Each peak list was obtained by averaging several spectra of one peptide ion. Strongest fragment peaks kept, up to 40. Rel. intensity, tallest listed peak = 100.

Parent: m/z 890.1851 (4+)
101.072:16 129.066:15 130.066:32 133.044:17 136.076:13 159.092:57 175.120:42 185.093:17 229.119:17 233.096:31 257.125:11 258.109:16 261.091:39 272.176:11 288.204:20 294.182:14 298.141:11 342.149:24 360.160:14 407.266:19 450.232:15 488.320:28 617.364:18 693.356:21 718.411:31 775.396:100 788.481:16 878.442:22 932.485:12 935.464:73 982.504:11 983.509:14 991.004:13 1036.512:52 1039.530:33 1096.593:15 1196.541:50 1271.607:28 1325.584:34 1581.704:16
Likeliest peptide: EMVESVTNPQRPPVIWIGAQEC(cam)TGC(cam)TESLLR
How sure: 99%
Close rivals: none
Molecular formula: C151H245N43O50S3
Bonds covered: 15 of 30
Order not fixed by the main ion series: E1-M2, E4-R11, P12-W16, G18-Q20, S28-L29
Marked peaks:
mz,ion
101.072,imm. Q
129.066,int GA
133.044,imm. C(cam)
159.092,imm. W
175.120,y1
229.119,int VE
233.096,a2
257.125,int GAQ
258.109,int QE
261.091,b2
288.204,y2
294.182,int PPV
342.149,b3-H2O
360.160,b3
407.266,int PPVI
488.320,y4
617.364,y5
718.411,y6
878.442,y7
932.485,b16(2+)
935.464,y8
1036.512,y9
1196.541,y10
1271.607,b11
1325.584,y11
1581.704,y14

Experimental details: Biological source: Escherichia coli. Tandem mass spectra were obtained by HCD.